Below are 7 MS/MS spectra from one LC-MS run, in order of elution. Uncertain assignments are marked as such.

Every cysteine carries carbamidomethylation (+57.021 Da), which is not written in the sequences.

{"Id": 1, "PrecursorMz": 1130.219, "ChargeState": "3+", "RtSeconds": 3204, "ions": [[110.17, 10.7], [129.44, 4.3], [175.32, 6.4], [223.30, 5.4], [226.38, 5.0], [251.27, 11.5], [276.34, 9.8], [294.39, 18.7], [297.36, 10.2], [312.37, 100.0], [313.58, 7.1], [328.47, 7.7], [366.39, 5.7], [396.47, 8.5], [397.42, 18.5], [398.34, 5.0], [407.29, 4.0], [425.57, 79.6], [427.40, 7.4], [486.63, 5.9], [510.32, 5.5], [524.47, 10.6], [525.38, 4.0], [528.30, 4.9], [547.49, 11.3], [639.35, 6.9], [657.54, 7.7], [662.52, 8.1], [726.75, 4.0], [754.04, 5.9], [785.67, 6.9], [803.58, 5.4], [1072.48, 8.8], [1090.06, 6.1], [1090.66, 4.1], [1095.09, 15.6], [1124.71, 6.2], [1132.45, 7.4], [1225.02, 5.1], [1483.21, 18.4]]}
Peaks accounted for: y4+ (547.49); y5+ (662.52); b3+ (312.37); b4+ (425.57); y29-H2O+++ (1095.09); b3-H2O+ (294.39); a4+ (397.42); imm(H) (110.17)
Best match: SSHLPTEVTEKPQAVPVSFEFSEAKDENER at M+1
Conf.: tentative, 50%
Could also be: SSHLPTEVTEKPQ[+0.9840]AVPVSFEFSEAKDENER (speculative, 10%)
The 1 Da shift has two readings: isotope or deamidation.

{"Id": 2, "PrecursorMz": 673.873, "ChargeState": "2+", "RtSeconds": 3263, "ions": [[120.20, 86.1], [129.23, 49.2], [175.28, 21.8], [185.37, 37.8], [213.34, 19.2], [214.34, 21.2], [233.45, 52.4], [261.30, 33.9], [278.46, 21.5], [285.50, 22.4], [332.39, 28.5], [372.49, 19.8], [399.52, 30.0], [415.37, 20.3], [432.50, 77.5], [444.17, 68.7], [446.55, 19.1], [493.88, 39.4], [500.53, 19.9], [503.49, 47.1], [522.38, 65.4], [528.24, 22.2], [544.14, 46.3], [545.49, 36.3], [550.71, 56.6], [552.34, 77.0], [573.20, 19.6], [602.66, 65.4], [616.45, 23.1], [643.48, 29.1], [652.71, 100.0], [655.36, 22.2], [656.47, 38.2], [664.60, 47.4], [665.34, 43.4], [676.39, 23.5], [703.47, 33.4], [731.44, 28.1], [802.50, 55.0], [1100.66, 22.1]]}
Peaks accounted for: y5+ (446.55); y6+ (503.49); y8+ (731.44); y9+ (802.50); b3+ (432.50); b4+ (545.49); b5+ (616.45); y1-H2O+ (129.23); b3-NH3+ (415.37); y2+ or b2+ (261.30); y11++ or b11++ (544.14); parent-H2O++ (665.34)
Best match: FLK[+43.0058]IAEVGAGGNK
Conf.: good, 85%
Molecular formula: C60H99N17O18

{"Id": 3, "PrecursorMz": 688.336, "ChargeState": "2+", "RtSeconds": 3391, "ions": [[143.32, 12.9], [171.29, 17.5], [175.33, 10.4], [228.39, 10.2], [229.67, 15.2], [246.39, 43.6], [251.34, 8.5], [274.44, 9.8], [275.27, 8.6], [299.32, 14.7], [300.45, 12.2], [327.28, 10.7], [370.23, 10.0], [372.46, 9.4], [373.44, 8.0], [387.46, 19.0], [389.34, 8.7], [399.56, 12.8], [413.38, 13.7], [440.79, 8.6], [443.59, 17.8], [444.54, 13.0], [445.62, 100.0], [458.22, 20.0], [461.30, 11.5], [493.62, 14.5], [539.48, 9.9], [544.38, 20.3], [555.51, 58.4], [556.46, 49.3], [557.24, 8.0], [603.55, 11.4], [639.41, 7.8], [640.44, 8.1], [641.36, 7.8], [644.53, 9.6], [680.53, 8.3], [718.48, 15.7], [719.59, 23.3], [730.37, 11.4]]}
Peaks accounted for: y1+ (175.33); y4+ (555.51); y5+ (718.48); b4+ (387.46); b7-H2O+ (640.44); b5+ or y3+ (458.22)
Best match: ASLDAAQ[+0.9840]YPPWR
Conf.: tentative, 60%

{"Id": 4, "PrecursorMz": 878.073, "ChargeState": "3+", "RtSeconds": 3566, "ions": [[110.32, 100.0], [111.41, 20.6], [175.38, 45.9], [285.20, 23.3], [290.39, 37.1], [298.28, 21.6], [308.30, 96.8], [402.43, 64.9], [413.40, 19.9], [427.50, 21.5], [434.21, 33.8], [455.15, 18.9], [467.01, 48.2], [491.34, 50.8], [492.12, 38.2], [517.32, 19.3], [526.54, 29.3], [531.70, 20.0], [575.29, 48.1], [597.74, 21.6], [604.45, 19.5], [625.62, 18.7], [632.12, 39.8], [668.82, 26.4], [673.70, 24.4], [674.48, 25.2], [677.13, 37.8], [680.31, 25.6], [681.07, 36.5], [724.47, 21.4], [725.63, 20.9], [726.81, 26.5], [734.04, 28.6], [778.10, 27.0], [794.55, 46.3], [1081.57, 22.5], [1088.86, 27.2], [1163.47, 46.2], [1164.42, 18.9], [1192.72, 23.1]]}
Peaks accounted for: y1+ (175.38); y3+ (402.43); y4+ (517.32); y6+ (794.55); y9+ (1192.72); y10++ (677.13); y17+++ (726.81); b3+ (308.30); b7++ (434.21); a6+ or y11-H2O++ (724.47); imm(H) (110.32)
Best match: GIHFCHDLVSLCNFHNYDNLR at M+1
Conf.: good, 85%
Molecular formula: C115H167N35O33S2

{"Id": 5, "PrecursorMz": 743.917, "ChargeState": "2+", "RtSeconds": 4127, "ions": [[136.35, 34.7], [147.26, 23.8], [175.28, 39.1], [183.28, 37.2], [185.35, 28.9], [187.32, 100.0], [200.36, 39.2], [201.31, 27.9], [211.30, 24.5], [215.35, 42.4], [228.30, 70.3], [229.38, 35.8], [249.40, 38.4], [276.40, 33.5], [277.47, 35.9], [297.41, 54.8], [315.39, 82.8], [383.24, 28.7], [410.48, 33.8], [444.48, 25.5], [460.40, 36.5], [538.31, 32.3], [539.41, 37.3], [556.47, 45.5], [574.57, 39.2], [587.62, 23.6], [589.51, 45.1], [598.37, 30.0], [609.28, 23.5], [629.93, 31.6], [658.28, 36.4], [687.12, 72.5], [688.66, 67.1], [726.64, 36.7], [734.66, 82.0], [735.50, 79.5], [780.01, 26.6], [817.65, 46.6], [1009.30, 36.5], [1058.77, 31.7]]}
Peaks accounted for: y1+ (175.28); y2+ (276.40); y4+ (460.40); y5+ (589.51); y6+ (688.66); y7+ (817.65); y9+ (1058.77); y11++ (629.93); y12++ (687.12); b2+ (228.30); b3+ (315.39); b5+ (556.47); b2-NH3+ (211.30); b3-H2O+ (297.41); b4-H2O+ (410.48); b5-NH3+ (539.41); a2+ (200.36); parent-H2O++ (734.66)
Best match: INSLQLEVEALTR at M+1
Conf.: firm, 99%
Molecular formula: C64H112N18O22

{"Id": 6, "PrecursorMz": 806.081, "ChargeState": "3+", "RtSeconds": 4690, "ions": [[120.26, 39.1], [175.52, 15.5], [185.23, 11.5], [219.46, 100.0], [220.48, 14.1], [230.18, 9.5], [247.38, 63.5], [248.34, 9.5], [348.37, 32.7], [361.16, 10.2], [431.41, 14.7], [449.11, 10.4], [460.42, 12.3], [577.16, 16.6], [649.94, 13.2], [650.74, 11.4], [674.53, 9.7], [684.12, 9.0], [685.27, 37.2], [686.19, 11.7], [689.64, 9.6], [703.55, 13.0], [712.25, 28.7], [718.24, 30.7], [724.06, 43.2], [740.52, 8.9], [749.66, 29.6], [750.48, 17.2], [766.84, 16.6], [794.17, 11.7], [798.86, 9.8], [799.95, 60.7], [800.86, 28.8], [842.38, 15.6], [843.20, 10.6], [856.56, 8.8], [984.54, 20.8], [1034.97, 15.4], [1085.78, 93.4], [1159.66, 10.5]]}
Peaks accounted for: y3+ (361.16); y6+ (674.53); y8+ (842.38); y12++ (649.94); y13++ (685.27); y14++ (749.66); y15++ (798.86); y19++ (1034.97); y20+++ (724.06); b2+ (247.38); b3+ (348.37); y14-H2O++ (740.52); b4-H2O+ (431.41); a2+ (219.46); parent-H2O+++ (799.95); imm(F) (120.26); y8+ isotope (843.20)
Best match: VFTTQELVQAFTHAPAALEADR at M+1
Conf.: tentative, 40%
Could also be: VFTTQ[+0.9840]ELVQAFTHAPAALEADR (speculative, 30%); VFTTQELVQ[+0.9840]AFTHAPAALEADR (speculative, 15%)

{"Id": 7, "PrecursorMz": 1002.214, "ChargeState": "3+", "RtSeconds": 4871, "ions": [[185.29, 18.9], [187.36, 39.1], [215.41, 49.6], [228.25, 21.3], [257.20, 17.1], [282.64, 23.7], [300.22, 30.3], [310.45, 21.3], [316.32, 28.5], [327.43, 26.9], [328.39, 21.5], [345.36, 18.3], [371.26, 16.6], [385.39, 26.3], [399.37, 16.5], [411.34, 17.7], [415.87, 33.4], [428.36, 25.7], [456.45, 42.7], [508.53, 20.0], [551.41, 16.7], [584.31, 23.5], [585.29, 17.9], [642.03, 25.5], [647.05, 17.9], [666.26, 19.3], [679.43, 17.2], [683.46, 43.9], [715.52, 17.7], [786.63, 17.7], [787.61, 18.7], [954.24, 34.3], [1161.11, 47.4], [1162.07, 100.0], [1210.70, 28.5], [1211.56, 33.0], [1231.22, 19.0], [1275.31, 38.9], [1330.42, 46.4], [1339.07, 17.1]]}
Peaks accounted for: y18++ (954.24); y22++ (1161.11); y23++ (1210.70); y26++ (1339.07); b2+ (215.41); b4+ (385.39); b5+ (456.45); b6+ (584.31); b7+ (683.46); y3-NH3+ (345.36); b3-H2O+ (310.45); a2+ (187.36); a3+ (300.22); a5+ (428.36)
Best match: DVLGAQVSEVVPLPEHGVSVVFVNLGNTK at M+1
Conf.: tentative, 55%

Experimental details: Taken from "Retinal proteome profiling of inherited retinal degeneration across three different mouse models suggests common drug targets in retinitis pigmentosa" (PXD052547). Origin (species): Mus musculus. The study profiles the retinal proteome of three inherited retinal degeneration mouse models (rd10, RhoP23H/WT and Rpe65 knockout) against age- and sex-matched wild-type mice to find shared disease pathways and drug targets in retinitis pigmentosa. Cohorts were raised at two institutions and measured in three facilities with data-dependent or data-independent acquisition. The runs here are P23H heterozygous retinas from one data-dependent acquisition cohort. The sample: material: retina; genotype: RhoP23H/WT heterozygous; health: retinitis pigmentosa model (autosomal dominant). Protease for the digest: trypsin. Acquisition details: instrument Orbitrap Fusion Lumos, fragmentation HCD. MS2 resolution: low (0.5 m/z tolerance).